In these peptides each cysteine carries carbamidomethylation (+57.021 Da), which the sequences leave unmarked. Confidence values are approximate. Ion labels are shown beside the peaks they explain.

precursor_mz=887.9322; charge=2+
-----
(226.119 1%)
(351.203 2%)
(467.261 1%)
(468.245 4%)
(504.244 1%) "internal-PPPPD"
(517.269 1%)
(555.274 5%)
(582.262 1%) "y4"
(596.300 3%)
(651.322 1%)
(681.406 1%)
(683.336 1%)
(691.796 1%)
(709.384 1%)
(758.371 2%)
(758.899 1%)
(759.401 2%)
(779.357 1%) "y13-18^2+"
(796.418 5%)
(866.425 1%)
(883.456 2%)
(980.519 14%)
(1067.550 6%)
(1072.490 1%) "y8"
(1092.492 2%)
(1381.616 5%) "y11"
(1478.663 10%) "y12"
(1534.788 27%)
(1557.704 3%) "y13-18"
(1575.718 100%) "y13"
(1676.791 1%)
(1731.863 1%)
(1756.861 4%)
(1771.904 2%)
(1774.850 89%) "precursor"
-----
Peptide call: AKPPPPDEFVDCFQK - strong, 90%
Calculated mass: 1773.8396 Da | Explained intensity: 70% | Bond coverage: 5 of 14 | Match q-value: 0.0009 | Species: Mus musculus | Observed mass: 1773.850 Da

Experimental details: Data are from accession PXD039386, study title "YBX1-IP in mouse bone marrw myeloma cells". Source species: Mus musculus. Cell lysis, YBX1 immunoprecipitation, SDS-PAGE, in-gel reduction (DTT), alkylation (iodoacetamide) and trypsin digestion, peptide extraction with acetonitrile/formic acid; LC-MS/MS on Q Exactive HF. Recorded for this sample: material: bone marrow myeloma cells; treatment: immunoprecipitation with anti-YBX1 antibody; extract: YBX1 immunoprecipitate, in-gel trypsin digest. Protein cleavage by trypsin. Instrument and fragmentation method: Q Exactive HF, CID.